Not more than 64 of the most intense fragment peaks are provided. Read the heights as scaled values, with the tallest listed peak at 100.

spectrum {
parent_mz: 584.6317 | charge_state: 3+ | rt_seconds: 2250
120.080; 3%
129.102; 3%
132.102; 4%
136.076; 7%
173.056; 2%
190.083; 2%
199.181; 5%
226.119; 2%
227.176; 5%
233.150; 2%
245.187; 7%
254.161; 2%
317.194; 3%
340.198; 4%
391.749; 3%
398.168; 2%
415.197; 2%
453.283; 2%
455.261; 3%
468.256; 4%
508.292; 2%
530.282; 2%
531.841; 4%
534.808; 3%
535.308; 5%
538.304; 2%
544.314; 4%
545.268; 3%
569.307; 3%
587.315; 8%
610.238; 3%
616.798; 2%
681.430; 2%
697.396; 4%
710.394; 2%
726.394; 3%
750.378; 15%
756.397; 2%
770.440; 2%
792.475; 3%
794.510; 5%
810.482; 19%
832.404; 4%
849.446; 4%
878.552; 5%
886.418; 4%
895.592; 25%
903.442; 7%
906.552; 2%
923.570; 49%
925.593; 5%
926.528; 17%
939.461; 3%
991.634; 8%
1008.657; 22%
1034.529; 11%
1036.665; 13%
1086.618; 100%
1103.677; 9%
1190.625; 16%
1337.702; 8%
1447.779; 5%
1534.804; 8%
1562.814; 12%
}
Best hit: DTRTIYVANRFPQNG - 0.99
Mass error: -1.0 ppm
Intensity explained: 23%
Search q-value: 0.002
Observed mass: 1750.873 Da
Order not fixed by the main ion series: D1-I5, P12-Q13, N14-G15
What each peak is: 1190.625 -> b10 | 750.378 -> b6 | 1562.814 -> b13 | 1034.529 -> b9 | 1337.702 -> b11 | 587.315 -> b5 | 1534.804 -> a13 | 136.076 -> imm(Y) | 903.442 -> y8 | 832.404 -> y7 | 886.418 -> y8-NH3 | 849.446 -> b7 | 120.080 -> imm(F) | 569.307 -> b5-H2O | 173.056 -> y2-NH3 | 398.168 -> y4-NH3 | 190.083 -> y2 | 415.197 -> y4

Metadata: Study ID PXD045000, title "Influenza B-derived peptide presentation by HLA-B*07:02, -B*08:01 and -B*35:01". The sample was prepared from Homo sapiens. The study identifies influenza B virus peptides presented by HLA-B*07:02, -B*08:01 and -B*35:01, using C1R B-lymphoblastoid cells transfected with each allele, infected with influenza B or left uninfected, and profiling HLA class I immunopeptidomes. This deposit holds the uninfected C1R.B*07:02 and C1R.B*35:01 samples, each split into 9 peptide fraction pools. Cryomilled cell lysis, HLA-I immunoaffinity purification with W6/32, acid elution, RP-HPLC fractionation pooled into 9 pools, iRT peptides spiked; DDA LC-MS/MS on Q Exactive Plus. The sample: strain: C1R.B*07:02; material: B-lymphoblastoid cells; genotype: transfected with HLA-B*07:02; treatment: uninfected; extract: HLA class I peptides immunopurified with W6/32 antibody; fraction: pool 4. Prep note: protease digestion skipped.